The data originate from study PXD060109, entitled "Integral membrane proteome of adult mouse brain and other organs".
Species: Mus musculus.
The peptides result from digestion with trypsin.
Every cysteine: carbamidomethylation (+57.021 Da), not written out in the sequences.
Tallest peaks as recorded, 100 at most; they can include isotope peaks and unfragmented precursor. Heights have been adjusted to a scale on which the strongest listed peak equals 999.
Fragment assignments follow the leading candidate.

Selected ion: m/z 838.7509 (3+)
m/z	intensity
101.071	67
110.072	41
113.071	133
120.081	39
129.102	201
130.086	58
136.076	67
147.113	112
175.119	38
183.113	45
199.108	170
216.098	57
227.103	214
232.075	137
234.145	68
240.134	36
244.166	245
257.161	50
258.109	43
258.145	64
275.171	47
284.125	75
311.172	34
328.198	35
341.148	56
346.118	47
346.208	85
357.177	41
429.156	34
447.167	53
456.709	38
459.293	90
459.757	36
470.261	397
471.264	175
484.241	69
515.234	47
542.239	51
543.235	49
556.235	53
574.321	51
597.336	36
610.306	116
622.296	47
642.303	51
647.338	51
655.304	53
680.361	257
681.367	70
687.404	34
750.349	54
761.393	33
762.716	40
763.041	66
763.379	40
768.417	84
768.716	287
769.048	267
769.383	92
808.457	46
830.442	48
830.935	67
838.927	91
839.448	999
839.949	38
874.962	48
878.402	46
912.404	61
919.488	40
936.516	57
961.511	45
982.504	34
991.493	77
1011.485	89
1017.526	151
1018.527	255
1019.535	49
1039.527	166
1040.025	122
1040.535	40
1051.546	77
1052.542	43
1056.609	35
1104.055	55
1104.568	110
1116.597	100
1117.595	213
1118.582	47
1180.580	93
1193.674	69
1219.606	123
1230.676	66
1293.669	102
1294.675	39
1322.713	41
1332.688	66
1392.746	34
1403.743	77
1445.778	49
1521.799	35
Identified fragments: 147.11 [y1+ +K], 234.15 [y2+ +S], 199.11 [y3++ +Y], 484.24 [y4+ +S], 680.36 [y6+ +PV], 808.46 [y7+ +K], 936.52 [y8+ +Q], 1051.55 [y9+ +D], 1180.58 [y10+ +E], 1293.67 [y11+ +L], 647.34 [y11++], 1392.75 [y12+ +V], 761.39 [y13++ +E], 874.96 [y15++ +VQ], 982.50 [y17++ +SQ], 1039.53 [y19++ +GG], 1104.06 [y20++ +E], 768.72 [y21+++ +P], 129.10 [y1-H2O+], 130.09 [y1-NH3+], 919.49 [y8-NH3+], 459.76 [y8-H2O++], 183.11 [a2+], 284.13 [PEG internal], 341.15 [PEGG internal], 357.18 [VQE internal], 470.26 [QEVL internal], 556.24 [PEGGSQ internal], 101.07 [imm(Q)], 136.08 [imm(Y)], 471.26 [QEVL internal 13C], 681.37 [y6+ 13C], 769.05 [y21+++ 13C], 769.38 [y21+++ 13C2], 1040.03 [y19++ 13C], 1040.54 [y19++ 13C2], 1052.54 [y9+ 13C], 1294.68 [y11+ 13C]
Assignment: [Gln->pyro-Glu]-QVPEGGSQVQEVLEDQKPVSYSK - 99%
PTMs: cyclisation to pyroglutamate on the N-terminus | Formula: C109H172N28O40 | Error: +0.9 ppm | Matched intensity: 41% | Source protein: NADH dehydrogenase (Ubiquinone) flavoprotein 3 (Ndufv3, Q91WP8) | Protein positions: 356-378 | Species: Mus musculus | Residues the ladder does not order: Q1-V2, S7-Q8, V9-Q10, P18-V19